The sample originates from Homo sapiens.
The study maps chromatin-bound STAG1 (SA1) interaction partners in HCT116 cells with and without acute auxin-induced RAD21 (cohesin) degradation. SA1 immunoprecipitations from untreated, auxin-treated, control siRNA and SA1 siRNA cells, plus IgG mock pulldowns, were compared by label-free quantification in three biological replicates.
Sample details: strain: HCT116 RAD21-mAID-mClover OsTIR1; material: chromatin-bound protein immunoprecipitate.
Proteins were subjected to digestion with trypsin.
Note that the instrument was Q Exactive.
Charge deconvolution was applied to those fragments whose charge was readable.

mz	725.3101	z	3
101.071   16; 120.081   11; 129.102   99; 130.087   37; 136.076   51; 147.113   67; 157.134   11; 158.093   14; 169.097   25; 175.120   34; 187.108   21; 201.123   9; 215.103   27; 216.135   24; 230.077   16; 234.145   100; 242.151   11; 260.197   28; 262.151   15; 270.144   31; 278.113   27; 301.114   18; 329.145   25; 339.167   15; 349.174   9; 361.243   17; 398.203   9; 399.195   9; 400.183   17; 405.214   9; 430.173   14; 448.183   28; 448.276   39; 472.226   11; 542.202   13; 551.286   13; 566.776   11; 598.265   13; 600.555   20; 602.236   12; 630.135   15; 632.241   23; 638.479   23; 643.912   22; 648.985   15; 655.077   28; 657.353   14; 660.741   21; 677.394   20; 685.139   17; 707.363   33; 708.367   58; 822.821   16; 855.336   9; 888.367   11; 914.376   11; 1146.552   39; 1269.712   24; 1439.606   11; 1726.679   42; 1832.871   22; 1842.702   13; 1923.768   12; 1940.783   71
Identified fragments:
147.113,y1 +K
234.145,y2 +S
349.174,y3 +D
215.103,b2 +VD
329.145,b3 +N
400.183,b4 +A
1940.783,b18
129.102,y1-H2O
130.087,y1-NH3
216.135,y2-H2O
822.821,y15-NH3^2
1923.768,b18-NH3
187.108,a2
301.114,internal-DNA
101.071,Imm-Q
Assignment: VDNALQSGNSQESVTEQDSK, carrying a calcium ion in place of two protons (+37.947 Da) at an undetermined site
Certainty: 40%
Other candidates: none in contention
Measured neutral mass: 2172.908 Da